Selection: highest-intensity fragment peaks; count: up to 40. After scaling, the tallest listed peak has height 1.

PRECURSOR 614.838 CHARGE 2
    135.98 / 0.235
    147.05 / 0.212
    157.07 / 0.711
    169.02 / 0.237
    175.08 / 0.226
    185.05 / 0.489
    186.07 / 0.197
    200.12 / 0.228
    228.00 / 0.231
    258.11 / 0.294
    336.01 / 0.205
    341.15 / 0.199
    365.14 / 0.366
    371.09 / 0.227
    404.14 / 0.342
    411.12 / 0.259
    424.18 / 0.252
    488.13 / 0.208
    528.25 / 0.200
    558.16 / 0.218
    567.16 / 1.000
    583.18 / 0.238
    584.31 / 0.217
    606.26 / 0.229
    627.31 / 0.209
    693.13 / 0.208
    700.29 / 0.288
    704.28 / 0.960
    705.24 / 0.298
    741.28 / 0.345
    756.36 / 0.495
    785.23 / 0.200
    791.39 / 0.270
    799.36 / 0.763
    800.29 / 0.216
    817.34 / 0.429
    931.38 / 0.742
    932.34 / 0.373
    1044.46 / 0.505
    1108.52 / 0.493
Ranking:
1. ALINLHYQEK - 99%
Chemical formula: C56H89N15O16; Theoretical neutral mass: 1227.6612 Da; Matched intensity: 47%; Bonds covered: 7 of 9; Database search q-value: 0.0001
Interpreted peaks: 567.16 (y4+); 704.28 (y5+); 931.38 (y7+); 157.07 (a2+); 1044.46 (y8+); 185.05 (b2+); 817.34 (y6+); 932.34 (y7+ isotope); 404.14 (y3+); 705.24 (y5+ isotope); 258.11 (y2-H2O+); 135.98 (Imm-Y); 147.05 (y1+)

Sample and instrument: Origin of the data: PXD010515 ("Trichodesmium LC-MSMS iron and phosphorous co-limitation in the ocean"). The sample is from Trichodesmium erythraeum IMS101. Recorded for this sample: strain: IMS101. The protease here was trypsin. The spectra were recorded on Orbitrap Fusion. Fragment masses are of low resolution, good to about 0.5 m/z.